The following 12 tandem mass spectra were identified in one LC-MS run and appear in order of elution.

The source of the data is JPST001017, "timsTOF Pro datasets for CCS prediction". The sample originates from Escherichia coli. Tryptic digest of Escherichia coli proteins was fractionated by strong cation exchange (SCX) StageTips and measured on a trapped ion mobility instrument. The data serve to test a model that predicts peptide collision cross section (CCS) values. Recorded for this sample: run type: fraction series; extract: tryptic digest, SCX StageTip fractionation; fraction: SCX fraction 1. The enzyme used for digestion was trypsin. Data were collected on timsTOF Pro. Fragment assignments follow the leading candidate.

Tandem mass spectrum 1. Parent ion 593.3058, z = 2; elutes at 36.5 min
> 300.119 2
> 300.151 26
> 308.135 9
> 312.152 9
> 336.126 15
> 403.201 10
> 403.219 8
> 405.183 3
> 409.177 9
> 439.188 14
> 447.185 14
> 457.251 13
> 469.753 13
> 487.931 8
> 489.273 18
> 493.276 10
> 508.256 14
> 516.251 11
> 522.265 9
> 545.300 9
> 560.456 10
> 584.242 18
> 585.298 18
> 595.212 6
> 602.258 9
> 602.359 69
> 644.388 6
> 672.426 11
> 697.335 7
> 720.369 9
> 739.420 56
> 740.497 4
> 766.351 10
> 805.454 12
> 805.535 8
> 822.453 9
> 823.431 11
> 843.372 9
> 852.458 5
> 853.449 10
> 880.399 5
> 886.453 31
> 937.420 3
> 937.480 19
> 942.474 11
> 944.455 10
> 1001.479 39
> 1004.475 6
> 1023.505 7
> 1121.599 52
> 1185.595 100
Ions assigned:
- 489.27: y4+
- 602.36: y5+
- 739.42: y6+
- 886.45: y7+
- 1001.48: y8+
- 300.15: b3+
- 447.19: b4+
- 584.24: b5+
- 697.34: b6+
- 822.45: y7-CH4SO+
- 937.48: y8-CH4SO+
- 766.35: b7-H2O+
- 880.40: b8-H2O+
- 1185.60: precursor+
Match: AIDM(ox)HISNLR
Assignment confidence: 0.99
Theoretical neutral mass: 1184.5972 Da; Species: Escherichia coli; Measured neutral mass: 1184.597 Da

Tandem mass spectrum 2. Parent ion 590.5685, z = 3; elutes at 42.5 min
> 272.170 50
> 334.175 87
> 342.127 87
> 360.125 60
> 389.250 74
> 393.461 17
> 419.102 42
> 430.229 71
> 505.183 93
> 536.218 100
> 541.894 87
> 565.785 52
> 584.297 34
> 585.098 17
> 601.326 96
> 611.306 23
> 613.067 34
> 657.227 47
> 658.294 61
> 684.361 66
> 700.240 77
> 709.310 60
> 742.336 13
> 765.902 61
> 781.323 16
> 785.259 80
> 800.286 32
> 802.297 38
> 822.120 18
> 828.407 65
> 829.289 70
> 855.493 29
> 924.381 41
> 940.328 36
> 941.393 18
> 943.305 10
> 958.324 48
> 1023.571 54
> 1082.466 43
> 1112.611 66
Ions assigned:
- 389.25: y3+
- 941.39: y7+
- 700.24: b5+
- 829.29: b6+
- 958.32: b7+
- 601.33: y5-CH4SO+
- 924.38: y7-NH3+
- 940.33: b7-H2O+
Match: DWHC(cam)TEEM(ox)M(ox)ELTR
Assignment confidence: 0.90
Theoretical neutral mass: 1768.6855 Da; Measured neutral mass: 1768.684 Da

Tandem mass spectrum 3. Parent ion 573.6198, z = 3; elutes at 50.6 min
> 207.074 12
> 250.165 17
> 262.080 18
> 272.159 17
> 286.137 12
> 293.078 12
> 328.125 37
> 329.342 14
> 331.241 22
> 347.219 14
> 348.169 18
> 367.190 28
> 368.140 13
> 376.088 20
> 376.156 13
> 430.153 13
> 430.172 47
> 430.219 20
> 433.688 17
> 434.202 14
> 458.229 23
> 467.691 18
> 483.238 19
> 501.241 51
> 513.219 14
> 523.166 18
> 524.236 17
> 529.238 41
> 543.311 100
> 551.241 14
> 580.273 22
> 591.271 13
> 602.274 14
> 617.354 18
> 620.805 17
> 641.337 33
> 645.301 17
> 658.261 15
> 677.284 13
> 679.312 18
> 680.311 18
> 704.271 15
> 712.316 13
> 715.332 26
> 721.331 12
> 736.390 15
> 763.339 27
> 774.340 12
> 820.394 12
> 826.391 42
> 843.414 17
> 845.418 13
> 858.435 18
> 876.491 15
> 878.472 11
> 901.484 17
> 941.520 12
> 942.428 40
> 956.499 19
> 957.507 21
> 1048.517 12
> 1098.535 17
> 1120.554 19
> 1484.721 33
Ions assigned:
- 543.31: y5+
- 272.16: y5++
- 843.41: y8+
- 956.50: y9+
- 1484.72: y13+
- 763.34: b6+
- 826.39: y8-NH3+
- 957.51: y9+ isotope
Match: AYVEHYIQGDPDLAK
Assignment confidence: 0.90
Theoretical neutral mass: 1717.8312 Da; Species: Escherichia coli; Measured neutral mass: 1717.838 Da

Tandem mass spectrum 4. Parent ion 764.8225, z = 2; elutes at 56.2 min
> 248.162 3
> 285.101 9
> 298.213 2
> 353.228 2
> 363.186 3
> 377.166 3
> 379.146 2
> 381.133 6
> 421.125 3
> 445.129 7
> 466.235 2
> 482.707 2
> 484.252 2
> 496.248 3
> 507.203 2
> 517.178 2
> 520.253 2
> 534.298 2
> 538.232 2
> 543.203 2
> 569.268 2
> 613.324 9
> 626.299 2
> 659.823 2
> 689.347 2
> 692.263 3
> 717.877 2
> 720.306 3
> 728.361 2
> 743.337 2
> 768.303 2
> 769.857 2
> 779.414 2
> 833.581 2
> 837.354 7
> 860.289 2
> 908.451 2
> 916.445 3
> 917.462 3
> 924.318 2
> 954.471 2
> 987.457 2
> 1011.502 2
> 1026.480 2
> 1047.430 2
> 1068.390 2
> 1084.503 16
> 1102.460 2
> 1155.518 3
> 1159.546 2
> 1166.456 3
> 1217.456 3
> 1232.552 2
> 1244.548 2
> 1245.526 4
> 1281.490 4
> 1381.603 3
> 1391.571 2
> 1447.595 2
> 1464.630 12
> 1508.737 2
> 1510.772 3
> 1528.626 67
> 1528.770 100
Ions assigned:
- 248.16: y2+
- 363.19: y3+
- 987.46: y8+
- 1084.50: y9+
- 1244.55: y10+
- 1381.60: y11+
- 285.10: b2+
- 445.13: b3+
- 1166.46: b9+
- 1281.49: b10+
- 381.13: b3-CH4SO+
- 1102.46: b9-CH4SO+
- 1528.63: precursor+
Match: M(ox)HC(cam)PFC(cam)FAVDTK
Assignment confidence: 0.90
Theoretical neutral mass: 1527.6309 Da; Species: Escherichia coli; Measured neutral mass: 1527.630 Da

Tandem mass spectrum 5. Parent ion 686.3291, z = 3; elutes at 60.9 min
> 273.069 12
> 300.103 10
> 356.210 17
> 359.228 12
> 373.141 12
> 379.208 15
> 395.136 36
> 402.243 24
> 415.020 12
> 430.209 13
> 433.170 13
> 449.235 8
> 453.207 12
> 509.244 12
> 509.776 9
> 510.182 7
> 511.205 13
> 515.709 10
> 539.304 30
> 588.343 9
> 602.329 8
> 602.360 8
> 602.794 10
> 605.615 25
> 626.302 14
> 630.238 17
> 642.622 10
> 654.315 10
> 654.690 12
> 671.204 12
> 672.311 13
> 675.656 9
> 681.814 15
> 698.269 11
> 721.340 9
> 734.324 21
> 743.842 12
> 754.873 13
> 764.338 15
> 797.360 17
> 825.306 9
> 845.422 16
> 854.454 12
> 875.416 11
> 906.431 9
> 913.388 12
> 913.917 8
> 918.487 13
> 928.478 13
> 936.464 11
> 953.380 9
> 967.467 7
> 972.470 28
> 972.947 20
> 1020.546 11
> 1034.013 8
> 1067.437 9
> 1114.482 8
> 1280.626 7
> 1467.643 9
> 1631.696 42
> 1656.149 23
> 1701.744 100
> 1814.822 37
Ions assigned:
- 402.24: y3+
- 539.30: y4+
- 854.45: y7+
- 654.32: y11++
- 1467.64: y12+
- 734.32: y12++
- 1701.74: y14+
- 1814.82: y15+
- 605.62: y15+++
- 356.21: b3+
- 906.43: b8+
- 379.21: int. LHQ
- 395.14: int. AYC(cam)
- 453.21: int. HSDL
Match: IEIAYC(cam)GVC(cam)HSDLHQVR
Assignment confidence: 0.99
Theoretical neutral mass: 2055.9619 Da; Species: Escherichia coli; Measured neutral mass: 2055.965 Da

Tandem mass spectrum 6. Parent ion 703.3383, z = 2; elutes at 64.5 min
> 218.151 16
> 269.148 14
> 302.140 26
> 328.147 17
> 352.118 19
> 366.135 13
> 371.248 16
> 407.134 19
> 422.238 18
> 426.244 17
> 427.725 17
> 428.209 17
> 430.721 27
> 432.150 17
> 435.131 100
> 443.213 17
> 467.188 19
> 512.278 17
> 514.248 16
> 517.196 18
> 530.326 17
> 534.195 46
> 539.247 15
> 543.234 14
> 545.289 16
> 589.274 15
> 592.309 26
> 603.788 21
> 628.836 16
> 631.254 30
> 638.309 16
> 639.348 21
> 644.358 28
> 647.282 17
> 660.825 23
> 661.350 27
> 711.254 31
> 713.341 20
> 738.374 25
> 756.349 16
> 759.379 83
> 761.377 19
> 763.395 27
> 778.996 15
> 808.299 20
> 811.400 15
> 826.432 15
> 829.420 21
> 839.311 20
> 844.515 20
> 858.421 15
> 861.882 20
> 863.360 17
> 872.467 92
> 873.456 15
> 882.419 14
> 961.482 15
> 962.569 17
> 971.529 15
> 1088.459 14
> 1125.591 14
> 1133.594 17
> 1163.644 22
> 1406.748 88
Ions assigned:
- 218.15: y2+
- 644.36: y6+
- 759.38: y7+
- 872.47: y8+
- 971.53: y9+
- 435.13: b3+
- 534.20: b4+
- 647.28: b5+
- 427.73: y8-H2O++
- 407.13: a3+
- 443.21: int. VLDD
Match: (pyro)-QYC(cam)VLDDPTLAK
Assignment confidence: 0.90
Theoretical neutral mass: 1404.6595 Da; Species: Escherichia coli; Measured neutral mass: 1404.662 Da

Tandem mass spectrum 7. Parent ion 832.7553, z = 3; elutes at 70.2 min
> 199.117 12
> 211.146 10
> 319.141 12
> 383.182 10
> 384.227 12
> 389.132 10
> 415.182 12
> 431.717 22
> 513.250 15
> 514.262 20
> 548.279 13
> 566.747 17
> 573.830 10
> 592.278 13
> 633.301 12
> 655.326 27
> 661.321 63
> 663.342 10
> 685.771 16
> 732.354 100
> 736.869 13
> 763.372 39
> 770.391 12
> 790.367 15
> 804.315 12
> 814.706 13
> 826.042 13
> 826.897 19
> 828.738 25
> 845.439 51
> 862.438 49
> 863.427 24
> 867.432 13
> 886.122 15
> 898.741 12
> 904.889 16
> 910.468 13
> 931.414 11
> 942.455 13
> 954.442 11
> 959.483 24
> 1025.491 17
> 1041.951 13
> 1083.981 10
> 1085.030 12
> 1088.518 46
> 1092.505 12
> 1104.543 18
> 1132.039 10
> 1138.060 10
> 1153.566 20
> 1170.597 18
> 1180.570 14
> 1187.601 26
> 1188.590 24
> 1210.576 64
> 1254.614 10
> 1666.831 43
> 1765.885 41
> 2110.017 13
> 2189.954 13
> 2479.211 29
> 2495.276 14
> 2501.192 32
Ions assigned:
- 661.32: y6+
- 732.35: y7+
- 845.44: y8+
- 959.48: y9+
- 1088.52: y10+
- 1187.60: y11+
- 867.43: y16++
- 1170.60: y21++
- 548.28: b4+
- 763.37: b6+
- 862.44: b7+
- 431.72: b7++
- 1025.49: b8+
- 513.25: b8++
- 1153.57: b9+
- 1210.58: b10+
- 655.33: b11++
- 942.46: y9-NH3+
- 663.34: y13-H2O++
Match: RYVESQVYQGVVENLASEQAAR
Assignment confidence: 0.99
Theoretical neutral mass: 2495.2405 Da; Species: Escherichia coli; Measured neutral mass: 2495.244 Da

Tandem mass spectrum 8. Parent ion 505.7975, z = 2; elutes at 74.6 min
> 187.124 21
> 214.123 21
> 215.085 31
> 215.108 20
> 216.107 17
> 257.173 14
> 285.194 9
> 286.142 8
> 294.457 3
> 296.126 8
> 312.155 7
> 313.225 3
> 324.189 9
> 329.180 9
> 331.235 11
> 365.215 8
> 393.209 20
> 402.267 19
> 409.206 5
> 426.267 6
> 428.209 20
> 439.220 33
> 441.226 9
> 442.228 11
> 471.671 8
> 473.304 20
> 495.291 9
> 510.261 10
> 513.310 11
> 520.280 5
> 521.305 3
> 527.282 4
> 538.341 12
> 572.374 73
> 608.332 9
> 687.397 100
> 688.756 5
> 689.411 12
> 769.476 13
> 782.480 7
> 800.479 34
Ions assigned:
- 402.27: y4+
- 473.30: y5+
- 572.37: y6+
- 687.40: y7+
- 800.48: y8+
- 324.19: b3+
Match: (pyro)-QVLDVAAALK
Assignment confidence: 0.99
Theoretical neutral mass: 1009.5808 Da; Species: Escherichia coli; Measured neutral mass: 1009.580 Da

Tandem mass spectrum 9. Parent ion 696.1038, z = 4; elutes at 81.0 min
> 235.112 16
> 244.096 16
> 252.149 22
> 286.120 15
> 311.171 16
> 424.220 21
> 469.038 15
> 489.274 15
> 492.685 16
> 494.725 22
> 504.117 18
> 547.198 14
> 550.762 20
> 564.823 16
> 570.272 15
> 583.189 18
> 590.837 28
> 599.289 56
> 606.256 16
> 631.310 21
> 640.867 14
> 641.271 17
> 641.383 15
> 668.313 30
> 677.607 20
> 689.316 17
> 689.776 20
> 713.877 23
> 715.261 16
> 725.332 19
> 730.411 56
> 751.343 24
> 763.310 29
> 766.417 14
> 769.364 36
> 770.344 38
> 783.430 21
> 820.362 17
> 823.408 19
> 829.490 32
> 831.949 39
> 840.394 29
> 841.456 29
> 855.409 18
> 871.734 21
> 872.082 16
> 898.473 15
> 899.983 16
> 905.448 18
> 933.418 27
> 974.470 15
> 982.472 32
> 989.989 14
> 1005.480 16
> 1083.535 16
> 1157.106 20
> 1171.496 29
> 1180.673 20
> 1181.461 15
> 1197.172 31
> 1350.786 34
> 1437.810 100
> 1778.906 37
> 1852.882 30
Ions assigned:
- 489.27: y4+
- 730.41: y6+
- 829.49: y7+
- 1180.67: y10+
- 590.84: y10++
- 1350.79: y12+
- 1437.81: y13+
- 783.43: y14++
- 599.29: b5+
- 831.95: y15-NH3++
- 1083.54: y20-NH3++
- 668.31: b6-H2O+
- 769.36: b7-H2O+
- 770.34: b7-NH3+
- 840.39: b8-H2O+
Match: HSQVFSTAEDNQSAVTIHVLQGERK
Assignment confidence: 0.90
Theoretical neutral mass: 2780.3842 Da; Species: Escherichia coli; Measured neutral mass: 2780.386 Da

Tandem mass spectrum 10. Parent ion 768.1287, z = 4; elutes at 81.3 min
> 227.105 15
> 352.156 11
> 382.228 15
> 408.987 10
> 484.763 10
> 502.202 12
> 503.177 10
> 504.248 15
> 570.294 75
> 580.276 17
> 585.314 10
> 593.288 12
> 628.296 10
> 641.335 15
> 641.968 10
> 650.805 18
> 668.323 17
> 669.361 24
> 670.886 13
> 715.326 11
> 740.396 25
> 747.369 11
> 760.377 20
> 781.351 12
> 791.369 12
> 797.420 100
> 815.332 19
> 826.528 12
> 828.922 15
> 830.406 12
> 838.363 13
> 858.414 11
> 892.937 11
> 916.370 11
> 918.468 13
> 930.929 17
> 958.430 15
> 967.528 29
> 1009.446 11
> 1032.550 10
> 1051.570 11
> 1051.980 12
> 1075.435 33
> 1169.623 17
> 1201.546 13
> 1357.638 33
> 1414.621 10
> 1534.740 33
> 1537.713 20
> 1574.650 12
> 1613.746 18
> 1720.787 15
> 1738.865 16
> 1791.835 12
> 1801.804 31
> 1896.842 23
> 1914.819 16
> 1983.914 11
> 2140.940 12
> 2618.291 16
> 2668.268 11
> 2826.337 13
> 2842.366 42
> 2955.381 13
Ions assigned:
- 570.29: y5+
- 669.36: y6+
- 740.40: y7+
- 797.42: y8+
- 967.53: y10+
- 1169.62: y12+
- 585.31: y12++
- 2842.37: y27+
- 1414.62: b12+
- 1801.80: b16+
- 1051.98: b19++
- 1983.91: b18-H2O+
Match: INPEANHEHVC(cam)LLGC(cam)GVTTGIGAVHNTAK
Assignment confidence: 0.90
Theoretical neutral mass: 3068.4920 Da; Species: Escherichia coli; Measured neutral mass: 3068.486 Da

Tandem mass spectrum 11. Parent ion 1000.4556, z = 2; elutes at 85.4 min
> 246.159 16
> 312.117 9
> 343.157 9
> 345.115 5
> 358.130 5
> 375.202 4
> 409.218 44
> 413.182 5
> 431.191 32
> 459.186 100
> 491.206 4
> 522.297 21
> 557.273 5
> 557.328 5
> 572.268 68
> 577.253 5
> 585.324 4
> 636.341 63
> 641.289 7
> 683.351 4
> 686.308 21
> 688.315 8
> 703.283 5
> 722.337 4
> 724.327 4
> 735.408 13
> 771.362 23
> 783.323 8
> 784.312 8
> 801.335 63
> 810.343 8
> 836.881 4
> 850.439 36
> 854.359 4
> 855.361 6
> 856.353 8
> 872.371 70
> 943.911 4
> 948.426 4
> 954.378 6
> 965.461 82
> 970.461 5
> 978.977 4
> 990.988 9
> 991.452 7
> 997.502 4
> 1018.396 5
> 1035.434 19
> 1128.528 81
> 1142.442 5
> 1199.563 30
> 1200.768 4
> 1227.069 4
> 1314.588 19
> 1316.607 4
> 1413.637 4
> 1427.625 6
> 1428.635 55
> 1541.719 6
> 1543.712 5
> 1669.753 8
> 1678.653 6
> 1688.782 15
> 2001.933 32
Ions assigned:
- 246.16: y2+
- 409.22: y3+
- 522.30: y4+
- 636.34: y5+
- 735.41: y6+
- 850.44: y7+
- 965.46: y8+
- 1128.53: y9+
- 1199.56: y10+
- 1314.59: y11+
- 1428.64: y12+
- 1541.72: y13+
- 771.36: y13++
- 1688.78: y14+
- 312.12: b3+
- 459.19: b4+
- 572.27: b5+
- 686.31: b6+
- 801.34: b7+
- 872.37: b8+
- 1035.43: b9+
- 948.43: y8-NH3+
- 783.32: b7-H2O+
- 784.31: b7-NH3+
- 854.36: b8-H2O+
- 1018.40: b9-NH3+
- 431.19: a4+
- 991.45: precursor-H2O++
- 343.16: int. LND
- 375.20: int. FLN
Match: (pyro)-QAEFLNDAYDDVNLYAR
Assignment confidence: 0.99
Theoretical neutral mass: 1998.8959 Da; Species: Escherichia coli; Measured neutral mass: 1998.897 Da

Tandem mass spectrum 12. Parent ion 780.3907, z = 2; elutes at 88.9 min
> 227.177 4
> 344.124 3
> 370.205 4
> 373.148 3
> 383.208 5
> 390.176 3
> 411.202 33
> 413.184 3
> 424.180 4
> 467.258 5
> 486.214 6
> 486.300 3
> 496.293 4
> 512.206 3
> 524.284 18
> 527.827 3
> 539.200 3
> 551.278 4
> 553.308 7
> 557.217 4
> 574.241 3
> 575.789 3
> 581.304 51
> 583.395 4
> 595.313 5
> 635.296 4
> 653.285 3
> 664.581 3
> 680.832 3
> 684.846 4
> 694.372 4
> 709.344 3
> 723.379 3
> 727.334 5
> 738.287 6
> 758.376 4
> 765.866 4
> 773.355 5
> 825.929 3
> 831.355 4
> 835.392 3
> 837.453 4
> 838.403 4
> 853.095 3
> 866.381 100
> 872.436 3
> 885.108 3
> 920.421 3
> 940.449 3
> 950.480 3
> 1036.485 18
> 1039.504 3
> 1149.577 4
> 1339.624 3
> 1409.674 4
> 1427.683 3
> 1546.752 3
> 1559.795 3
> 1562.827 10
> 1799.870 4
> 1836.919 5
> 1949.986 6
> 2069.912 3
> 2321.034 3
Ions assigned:
- 866.38: y8+
- 1036.49: y10+
- 1149.58: y11+
- 411.20: b3+
- 524.28: b4+
- 581.30: b5+
- 383.21: a3+
- 496.29: a4+
- 553.31: a5+
- 557.22: int. PGDATD
Match: (pyro)-QWILGLPGDATDYK
Assignment confidence: 0.90
Theoretical neutral mass: 1558.7668 Da; Species: Escherichia coli; Measured neutral mass: 1558.767 Da